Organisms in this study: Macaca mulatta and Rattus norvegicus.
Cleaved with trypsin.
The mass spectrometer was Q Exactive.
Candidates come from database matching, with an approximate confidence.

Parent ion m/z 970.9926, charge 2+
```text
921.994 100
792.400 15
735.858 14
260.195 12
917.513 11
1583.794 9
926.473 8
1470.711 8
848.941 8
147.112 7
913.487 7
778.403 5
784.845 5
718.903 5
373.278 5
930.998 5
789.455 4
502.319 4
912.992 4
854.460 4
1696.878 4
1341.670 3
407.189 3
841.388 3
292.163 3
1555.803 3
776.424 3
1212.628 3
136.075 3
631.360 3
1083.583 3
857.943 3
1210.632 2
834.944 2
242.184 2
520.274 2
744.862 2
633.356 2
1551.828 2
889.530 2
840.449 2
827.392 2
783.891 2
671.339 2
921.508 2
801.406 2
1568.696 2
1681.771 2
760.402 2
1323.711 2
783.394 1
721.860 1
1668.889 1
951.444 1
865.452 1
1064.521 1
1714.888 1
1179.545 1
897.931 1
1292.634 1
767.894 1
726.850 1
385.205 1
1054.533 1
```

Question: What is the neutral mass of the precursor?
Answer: Evaluating 2 × (m/z − 1.00728) gives 1939.971 Da.

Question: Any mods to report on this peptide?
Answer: Yes, record phosphorylation on S9.

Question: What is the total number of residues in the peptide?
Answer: Residues: 15.

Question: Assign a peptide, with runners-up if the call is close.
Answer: YKDIIRQPS[Phospho]EEEIIK
P(correct): 0.98
Runners-up: none

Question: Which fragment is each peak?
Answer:
* 136.075 = imm. Y
* 147.112 = y1
* 242.184 = y2-H2O
* 260.195 = y2
* 292.163 = b2
* 373.278 = y3
* 407.189 = b3
* 502.319 = y4
* 520.274 = b4
* 631.360 = y5
* 633.356 = b5
* 671.339 = b11-H3PO4(2+)
* 718.903 = y12-H3PO4(2+)
* 735.858 = b12-H3PO4(2+)
* 760.402 = y6
* 767.894 = y12(2+)
* 784.845 = b12(2+)
* 789.455 = b6
* 792.400 = b13-H3PO4(2+)
* 841.388 = b13(2+)
* 848.941 = b14-H3PO4(2+)
* 897.931 = b14(2+)
* 917.513 = b7
* 921.994 = parent-H3PO4(2+)
* 926.473 = y8-H3PO4
* 1054.533 = y9-H3PO4
* 1083.583 = b9-H3PO4
* 1210.632 = y10-H3PO4
* 1212.628 = b10-H3PO4
* 1323.711 = y11-H3PO4
* 1341.670 = b11-H3PO4
* 1470.711 = b12-H3PO4
* 1551.828 = y13-H3PO4
* 1568.696 = b12
* 1583.794 = b13-H3PO4
* 1681.771 = b13
* 1696.878 = b14-H3PO4

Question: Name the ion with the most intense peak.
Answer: The identity of the m/z 921.994 peak is parent-H3PO4(2+): the whole peptide after loss of phosphoric acid.

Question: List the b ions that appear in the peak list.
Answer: b2, b3, b4, b5, b6, b7, b12, b13 and b14.

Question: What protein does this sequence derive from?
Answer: Astrocytic phosphoprotein PEA-15 (Pea15, Q5U318, Rattus norvegicus), residues 108 to 122 (not unique: other genes encoding it, 1).